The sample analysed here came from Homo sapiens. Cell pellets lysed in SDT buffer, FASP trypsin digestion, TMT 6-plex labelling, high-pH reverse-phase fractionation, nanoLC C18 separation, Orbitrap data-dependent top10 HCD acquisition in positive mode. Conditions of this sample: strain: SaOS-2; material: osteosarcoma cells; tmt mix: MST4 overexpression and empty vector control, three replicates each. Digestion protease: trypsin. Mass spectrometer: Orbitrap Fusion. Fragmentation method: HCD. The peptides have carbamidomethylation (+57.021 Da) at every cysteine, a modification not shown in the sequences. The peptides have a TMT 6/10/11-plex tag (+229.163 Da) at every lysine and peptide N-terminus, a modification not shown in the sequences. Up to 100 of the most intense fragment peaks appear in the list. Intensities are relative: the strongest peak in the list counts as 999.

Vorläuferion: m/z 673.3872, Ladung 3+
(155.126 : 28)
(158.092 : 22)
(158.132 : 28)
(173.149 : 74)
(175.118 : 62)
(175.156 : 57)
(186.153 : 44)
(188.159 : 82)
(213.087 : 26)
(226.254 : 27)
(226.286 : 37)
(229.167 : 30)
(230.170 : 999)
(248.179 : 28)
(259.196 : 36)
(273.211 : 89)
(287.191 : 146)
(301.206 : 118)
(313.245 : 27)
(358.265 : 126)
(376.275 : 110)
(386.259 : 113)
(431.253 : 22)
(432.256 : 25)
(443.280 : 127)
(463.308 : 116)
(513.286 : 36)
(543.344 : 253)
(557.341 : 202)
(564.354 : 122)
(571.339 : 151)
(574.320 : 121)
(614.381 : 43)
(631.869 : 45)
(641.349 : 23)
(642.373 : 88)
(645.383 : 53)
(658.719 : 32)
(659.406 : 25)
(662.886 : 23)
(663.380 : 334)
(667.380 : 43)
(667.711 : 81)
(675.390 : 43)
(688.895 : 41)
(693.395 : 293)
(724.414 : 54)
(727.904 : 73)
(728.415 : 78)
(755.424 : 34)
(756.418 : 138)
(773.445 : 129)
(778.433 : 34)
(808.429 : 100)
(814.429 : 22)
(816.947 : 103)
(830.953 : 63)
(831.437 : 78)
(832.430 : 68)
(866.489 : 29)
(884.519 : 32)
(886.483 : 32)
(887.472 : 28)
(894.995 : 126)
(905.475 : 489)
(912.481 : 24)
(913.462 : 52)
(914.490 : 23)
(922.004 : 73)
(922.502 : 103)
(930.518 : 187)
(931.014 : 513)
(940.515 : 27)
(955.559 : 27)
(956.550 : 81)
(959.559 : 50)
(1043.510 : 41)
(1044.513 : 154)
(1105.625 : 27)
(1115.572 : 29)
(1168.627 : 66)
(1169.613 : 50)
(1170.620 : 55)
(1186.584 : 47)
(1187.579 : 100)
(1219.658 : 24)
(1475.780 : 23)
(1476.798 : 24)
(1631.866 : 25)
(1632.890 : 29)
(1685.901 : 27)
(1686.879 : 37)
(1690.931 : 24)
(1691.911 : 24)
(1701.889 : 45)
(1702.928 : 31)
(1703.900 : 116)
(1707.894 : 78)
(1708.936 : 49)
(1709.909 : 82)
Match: GVGQANKPDETSK 0.99
Chemical formula: C78[13C]12H151N20[15N]3O28 | Precursor error: -0.7 ppm | Explained intensity: 53% | Cleavages seen: 12 of 12 | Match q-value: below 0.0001 | Protein's organism: Homo sapiens | Order not shown by the fragments: none
Fragment ions:
376.275 → y1
463.308 → y2
564.354 → y3
693.395 → y4
808.429 → y5
905.475 → y6
631.869 → y7++
688.895 → y8++
724.414 → y9++
1632.890 → y11
816.947 → y11++
866.489 → y12++
287.191 → b1
386.259 → b2
443.280 → b3
571.339 → b4
642.373 → b5
756.418 → b6
557.341 → b7++
663.380 → b9++
727.904 → b10++
778.433 → b11++
675.390 → y4-H2O
887.472 → y6-H2O
259.196 → a1
358.265 → a2
543.344 → a4
614.381 → a5
667.380 → precursor-H2O+++
667.711 → precursor-NH3+++
230.170 → intact tag